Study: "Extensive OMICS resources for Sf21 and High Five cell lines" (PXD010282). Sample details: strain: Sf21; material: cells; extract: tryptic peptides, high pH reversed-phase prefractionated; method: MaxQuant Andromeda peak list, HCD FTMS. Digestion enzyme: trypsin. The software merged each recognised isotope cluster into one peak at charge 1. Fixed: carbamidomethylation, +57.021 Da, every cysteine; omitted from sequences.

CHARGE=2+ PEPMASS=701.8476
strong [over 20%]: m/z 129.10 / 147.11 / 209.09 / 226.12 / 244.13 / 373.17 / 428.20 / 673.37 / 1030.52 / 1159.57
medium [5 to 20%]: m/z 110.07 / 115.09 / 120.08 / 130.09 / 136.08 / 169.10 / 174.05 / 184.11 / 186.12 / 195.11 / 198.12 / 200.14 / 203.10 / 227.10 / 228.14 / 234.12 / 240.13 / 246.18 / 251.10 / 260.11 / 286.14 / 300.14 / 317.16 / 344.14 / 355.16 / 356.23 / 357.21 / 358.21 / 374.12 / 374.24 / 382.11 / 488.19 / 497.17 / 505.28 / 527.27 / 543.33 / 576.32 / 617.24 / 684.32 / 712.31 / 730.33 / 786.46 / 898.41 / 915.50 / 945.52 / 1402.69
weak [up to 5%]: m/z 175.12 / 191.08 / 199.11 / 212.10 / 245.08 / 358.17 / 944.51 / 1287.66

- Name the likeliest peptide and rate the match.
  1. DKEDELPAMQVK: 99%

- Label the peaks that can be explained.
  {"129.10": "y1-H2O", "130.09": "y1-NH3", "147.11": "y1", "169.10": "internal-PA", "200.14": "internal-QV-CO", "226.12": "b2-H2O", "227.10": "b2-NH3", "228.14": "internal-QV", "244.13": "b2", "245.08": "internal-ED", "246.18": "y2", "260.11": "internal-MQ", "300.14": "internal-PAM", "355.16": "b3-H2O", "356.23": "y3-H2O", "357.21": "y3-NH3", "373.17": "b3", "374.12": "internal-EDE", "374.24": "y3", "428.20": "internal-PAMQ", "505.28": "y4", "527.27": "internal-PAMQV", "576.32": "y5", "617.24": "b5", "673.37": "y6", "712.31": "b6-H2O", "730.33": "b6", "786.46": "y7", "898.41": "b8", "915.50": "y8", "1030.52": "y9", "1159.57": "y10", "1287.66": "y11", "1402.69": "precursor"}

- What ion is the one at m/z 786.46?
  m/z 786.46 is assigned as y7, that is, the last 7 residues (LPAMQVK), charge 1+.

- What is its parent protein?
  Phosphodiesterase (LOC118272049, A0A9R0ET19, Spodoptera frugiperda), residues 840 to 851; it is shared, with other genes numbering 2.